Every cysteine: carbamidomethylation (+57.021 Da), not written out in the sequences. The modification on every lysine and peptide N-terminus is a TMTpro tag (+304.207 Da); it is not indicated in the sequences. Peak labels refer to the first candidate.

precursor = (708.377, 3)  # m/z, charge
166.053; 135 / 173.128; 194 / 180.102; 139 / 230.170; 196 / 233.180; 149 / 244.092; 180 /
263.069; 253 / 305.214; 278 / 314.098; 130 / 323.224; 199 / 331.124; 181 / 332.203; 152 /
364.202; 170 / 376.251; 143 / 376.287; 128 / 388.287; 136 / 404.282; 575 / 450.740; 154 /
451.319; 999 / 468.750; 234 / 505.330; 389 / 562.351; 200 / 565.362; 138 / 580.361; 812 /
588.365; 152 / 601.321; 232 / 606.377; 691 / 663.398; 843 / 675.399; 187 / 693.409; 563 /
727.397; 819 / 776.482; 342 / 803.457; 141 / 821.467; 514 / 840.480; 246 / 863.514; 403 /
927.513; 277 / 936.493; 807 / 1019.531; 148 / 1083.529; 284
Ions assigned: 451.319 [y_1 +K], 580.361 [y_2 +E], 727.397 [y_3 +M[Oxidation]], 364.202 [y_3 2+], 840.480 [y_4 +I], 927.513 [y_5 +S], 404.282 [b_1 +V], 505.330 [b_2 +T], 606.377 [b_3 +T], 693.409 [b_4 +S], 821.467 [b_5 +Q], 936.493 [b_6 +D], 1083.529 [b_7 +M[Oxidation]], 562.351 [y_2-H2O], 663.398 [y_3-CH4SO], 332.203 [y_3-CH4SO 2+], 776.482 [y_4-CH4SO], 863.514 [y_5-CH4SO], 588.365 [b_3-H2O], 675.399 [b_4-H2O], 803.457 [b_5-H2O], 1019.531 [b_7-CH4SO], 376.287 [a_1], 244.092 [int. QD], 263.069 [int. DM[Oxidation]], 331.124 [int. SQD], 305.214 [cleaved tag]
Peptide call: VTTSQDM[Oxidation]LSIM[Oxidation]EK
ID confidence: very strong, 99%
Runners-up: none
Mods: oxidation on M7 and oxidation on M11 | Monoisotopic mass: 2122.1147 Da | Species: Homo sapiens | Neutral mass: 2122.109 Da | Stretches of unproven order: none

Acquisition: The sample material stems from Homo sapiens. Enzymatic digestion was performed using trypsin. Instrument: Orbitrap Exploris 480 (fragmentation by HCD).